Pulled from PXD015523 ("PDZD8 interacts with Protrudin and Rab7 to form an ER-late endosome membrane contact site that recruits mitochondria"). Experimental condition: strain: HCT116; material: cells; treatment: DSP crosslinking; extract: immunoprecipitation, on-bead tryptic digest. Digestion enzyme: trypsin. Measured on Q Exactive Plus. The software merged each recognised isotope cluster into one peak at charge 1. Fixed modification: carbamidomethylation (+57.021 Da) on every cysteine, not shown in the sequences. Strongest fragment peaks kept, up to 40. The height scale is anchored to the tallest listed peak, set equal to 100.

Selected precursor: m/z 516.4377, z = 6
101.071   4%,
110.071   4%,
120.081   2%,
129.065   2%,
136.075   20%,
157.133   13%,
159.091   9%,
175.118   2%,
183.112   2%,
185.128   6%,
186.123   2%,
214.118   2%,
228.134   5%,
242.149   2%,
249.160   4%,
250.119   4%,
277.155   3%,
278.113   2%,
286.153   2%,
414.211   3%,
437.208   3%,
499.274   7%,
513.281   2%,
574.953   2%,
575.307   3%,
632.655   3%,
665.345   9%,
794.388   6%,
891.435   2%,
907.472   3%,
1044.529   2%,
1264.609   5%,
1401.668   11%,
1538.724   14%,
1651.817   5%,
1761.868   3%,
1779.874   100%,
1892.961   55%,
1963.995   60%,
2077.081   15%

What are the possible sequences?
GAVWLNVNYLALGALHHYGHLEGPHQAR, secure, 99%

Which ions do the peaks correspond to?
101.071 [a2], 110.071 [imm H], 129.065 [b2], 136.075 [imm Y], 157.133 [internal LA-28], 159.091 [imm W], 175.118 [y1], 185.128 [internal LA], 186.123 [internal NV-28], 214.118 [internal NV], 228.134 [b3], 242.149 [internal ALG], 249.160 [internal YL-28], 250.119 [internal NY-28], 277.155 [internal YL], 278.113 [internal NY], 286.153 [internal VW], 414.211 [b4], 513.281 [internal VWLN], 574.953 [y15^3], 665.345 [y6], 794.388 [y7], 907.472 [y8], 1044.529 [y9], 1264.609 [y11], 1401.668 [y12], 1538.724 [y13], 1651.817 [y14], 1761.868 [y16-18], 1779.874 [y16], 1892.961 [y17], 1963.995 [y18], 2077.081 [y19]

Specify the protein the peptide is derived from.
Mannosyl-oligosaccharide glucosidase (MOGS, Q13724), residues 752 to 779.

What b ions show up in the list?
b2, b3 and b4.